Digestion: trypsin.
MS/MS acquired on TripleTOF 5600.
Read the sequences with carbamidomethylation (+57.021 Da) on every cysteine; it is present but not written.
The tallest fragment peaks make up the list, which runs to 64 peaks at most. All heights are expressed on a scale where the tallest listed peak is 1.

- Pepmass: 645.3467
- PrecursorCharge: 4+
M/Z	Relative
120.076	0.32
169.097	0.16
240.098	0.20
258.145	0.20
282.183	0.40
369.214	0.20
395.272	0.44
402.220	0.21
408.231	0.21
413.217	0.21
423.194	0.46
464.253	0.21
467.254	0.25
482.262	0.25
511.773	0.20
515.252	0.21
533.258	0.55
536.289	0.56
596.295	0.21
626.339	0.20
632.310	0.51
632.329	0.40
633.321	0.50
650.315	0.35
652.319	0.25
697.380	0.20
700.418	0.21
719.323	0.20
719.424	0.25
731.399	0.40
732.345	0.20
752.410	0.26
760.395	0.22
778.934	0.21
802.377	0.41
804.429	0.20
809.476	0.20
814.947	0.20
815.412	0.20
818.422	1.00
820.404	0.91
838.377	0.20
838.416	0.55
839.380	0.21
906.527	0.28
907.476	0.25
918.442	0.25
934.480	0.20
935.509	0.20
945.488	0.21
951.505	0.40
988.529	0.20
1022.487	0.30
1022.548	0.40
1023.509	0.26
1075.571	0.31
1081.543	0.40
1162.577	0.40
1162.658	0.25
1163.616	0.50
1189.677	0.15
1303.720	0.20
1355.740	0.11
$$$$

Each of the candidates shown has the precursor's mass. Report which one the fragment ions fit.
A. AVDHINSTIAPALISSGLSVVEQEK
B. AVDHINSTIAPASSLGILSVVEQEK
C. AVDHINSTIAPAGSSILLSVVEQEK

A (AVDHINSTIAPALISSGLSVVEQEK). Matching the b and y ions to the spectrum gives 16 for A, 11 for B and 11 for C.

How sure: confident, 99%
Peak assignments: 533.258: y_4 | 632.329: y_5 | 731.399: y_6 | 818.422: y_7 | 988.529: y_9 | 1075.571: y_10 | 1162.577: y_11 | 778.934: y_15 2+ | 423.194: b_4 | 536.289: b_5 | 650.315: b_6 | 838.416: b_8 | 951.505: b_9 | 1022.548: b_10 | 511.773: b_10 2+ | 1303.720: b_13 | 752.410: b_15 2+ | 515.252: y_4-H2O | 632.310: b_6-H2O | 820.404: b_8-H2O | 934.480: b_9-NH3 | 467.254: b_9-H2O 2+ | 258.145: a_3 | 169.097: int. AP | 282.183: int. IAP